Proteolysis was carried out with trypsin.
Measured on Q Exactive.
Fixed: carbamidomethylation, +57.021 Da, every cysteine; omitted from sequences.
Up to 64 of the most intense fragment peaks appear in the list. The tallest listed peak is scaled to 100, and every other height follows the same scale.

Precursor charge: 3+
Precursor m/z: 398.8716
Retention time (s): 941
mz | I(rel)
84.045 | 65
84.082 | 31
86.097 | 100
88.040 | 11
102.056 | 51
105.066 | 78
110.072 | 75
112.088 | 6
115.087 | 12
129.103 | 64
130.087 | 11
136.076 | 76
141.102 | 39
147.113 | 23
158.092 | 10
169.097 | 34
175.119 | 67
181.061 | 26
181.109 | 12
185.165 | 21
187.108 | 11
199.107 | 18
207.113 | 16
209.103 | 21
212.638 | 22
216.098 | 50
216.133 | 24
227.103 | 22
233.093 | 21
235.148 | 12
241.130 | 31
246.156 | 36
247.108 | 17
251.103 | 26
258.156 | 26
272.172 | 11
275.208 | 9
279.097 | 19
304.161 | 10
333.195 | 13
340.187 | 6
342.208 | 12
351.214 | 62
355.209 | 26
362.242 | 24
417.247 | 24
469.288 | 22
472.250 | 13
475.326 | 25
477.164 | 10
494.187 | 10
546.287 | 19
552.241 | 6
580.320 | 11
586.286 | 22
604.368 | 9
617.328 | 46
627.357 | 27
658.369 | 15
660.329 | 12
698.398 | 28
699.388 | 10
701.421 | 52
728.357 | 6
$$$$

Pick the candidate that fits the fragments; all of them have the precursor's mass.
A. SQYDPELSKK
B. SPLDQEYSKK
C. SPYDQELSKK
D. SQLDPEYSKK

Answer: A, SQYDPELSKK. Number of matched b and y ions: 9 for A, 3 for B, 5 for C and 4 for D.

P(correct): 99%
Interpreted peaks: E-H2O immonium 84.045; K-NH3 immonium 84.082; L/I immonium 86.097; D immonium 88.040; E immonium 102.056; y1-H2O 129.103; y1-NH3 130.087; Y immonium 136.076; y1 147.113; b2 216.098; y2 275.208; int. PEL 340.187; y6-H2O++ 342.208; y6++ 351.214; y3 362.242; y4 475.326; b4-NH3 477.164; b4 494.187; y5 604.368; y6 701.421